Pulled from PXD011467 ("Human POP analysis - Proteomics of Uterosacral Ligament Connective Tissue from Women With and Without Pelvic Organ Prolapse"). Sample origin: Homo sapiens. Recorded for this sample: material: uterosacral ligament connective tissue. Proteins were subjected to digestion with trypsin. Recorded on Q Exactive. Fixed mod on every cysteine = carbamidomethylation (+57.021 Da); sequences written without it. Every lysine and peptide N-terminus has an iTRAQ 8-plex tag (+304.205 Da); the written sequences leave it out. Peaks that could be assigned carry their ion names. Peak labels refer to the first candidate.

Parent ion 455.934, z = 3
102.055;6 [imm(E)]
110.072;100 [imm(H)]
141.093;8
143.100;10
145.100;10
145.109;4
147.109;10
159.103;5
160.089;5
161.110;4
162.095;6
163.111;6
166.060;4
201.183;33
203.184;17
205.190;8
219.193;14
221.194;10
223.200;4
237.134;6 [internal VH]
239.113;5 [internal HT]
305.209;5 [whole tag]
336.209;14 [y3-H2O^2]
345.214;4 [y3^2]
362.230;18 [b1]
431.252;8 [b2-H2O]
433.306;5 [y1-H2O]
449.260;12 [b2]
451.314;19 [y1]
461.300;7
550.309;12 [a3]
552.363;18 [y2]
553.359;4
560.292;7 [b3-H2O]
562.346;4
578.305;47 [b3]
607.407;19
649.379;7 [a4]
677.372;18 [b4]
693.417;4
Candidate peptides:
  GSEVHTK - 0.99
Mods: only the fixed ones
Formula: C45[13C]14H100N16[15N]2O18
Monoisotopic mass: 1364.7873 Da
Matched intensity: 61%
Bonds covered: 6 of 6
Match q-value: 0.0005